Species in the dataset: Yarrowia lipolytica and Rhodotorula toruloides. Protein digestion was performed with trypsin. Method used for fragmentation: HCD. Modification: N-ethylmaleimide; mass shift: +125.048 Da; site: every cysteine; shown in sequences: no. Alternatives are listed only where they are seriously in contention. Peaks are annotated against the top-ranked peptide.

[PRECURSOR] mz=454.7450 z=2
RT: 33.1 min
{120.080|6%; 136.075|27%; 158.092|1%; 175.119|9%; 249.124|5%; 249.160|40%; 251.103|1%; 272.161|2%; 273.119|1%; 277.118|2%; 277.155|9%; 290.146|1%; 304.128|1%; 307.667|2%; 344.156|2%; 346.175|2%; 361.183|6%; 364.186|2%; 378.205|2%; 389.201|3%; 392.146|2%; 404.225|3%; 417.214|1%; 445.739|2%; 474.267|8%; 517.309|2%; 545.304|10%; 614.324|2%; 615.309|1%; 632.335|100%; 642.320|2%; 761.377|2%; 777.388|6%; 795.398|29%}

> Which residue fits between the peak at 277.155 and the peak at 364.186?
A gap of 87.031 fits serine (S), residue mass 87.032.

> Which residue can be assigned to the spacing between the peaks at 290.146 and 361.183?
Spacing 71.037 -> alanine (A), residue mass 71.037.

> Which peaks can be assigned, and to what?
175.119	y1
290.146	y2
361.183	y3
474.267	y4
545.304	y5
632.335	y6
795.398	y7
277.155	b2
364.186	b3
158.092	y1-NH3
273.119	y2-NH3
344.156	y3-NH3
614.324	y6-H2O
615.309	y6-NH3
307.667	y6-H2O^2+
777.388	y7-H2O
389.201	y7-H2O^2+
346.175	b3-H2O
417.214	b4-H2O
249.160	a2
445.739	precursor-H2O^2+
251.103	int(YS)
272.161	int(SAL)
136.075	Y immonium

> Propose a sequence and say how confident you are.
1) IYSALADR - 0.99

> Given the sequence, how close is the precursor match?
The computed m/z is 454.7454; the error is therefore -1.0 ppm.

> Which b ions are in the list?
b2 and b3.

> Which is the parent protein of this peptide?
RHTO0S12e04192g1_1 (RHTO0S_12e04192g, A0A061BAM3, Rhodotorula toruloides), residues 778 to 785 (shared; other genes: 2).